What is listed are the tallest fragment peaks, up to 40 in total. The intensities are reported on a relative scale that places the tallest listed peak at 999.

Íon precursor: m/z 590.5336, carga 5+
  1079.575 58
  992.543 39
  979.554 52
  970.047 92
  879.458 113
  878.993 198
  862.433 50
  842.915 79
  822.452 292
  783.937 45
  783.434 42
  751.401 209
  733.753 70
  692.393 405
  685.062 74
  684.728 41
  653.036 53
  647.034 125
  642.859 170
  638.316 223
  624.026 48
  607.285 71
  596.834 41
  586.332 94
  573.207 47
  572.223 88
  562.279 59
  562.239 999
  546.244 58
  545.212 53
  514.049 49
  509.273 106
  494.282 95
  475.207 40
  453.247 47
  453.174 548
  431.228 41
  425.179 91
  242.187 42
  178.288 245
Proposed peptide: unidentified
Precursor neutral mass: 2947.632 Da

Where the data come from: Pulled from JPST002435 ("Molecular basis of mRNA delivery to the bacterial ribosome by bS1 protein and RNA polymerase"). The analysed material came from Escherichia coli. Recorded for this sample: fraction: peptide SEC fraction 6. Protein digestion was performed with trypsin. Instrument = Orbitrap Fusion Lumos; fragmentation = HCD.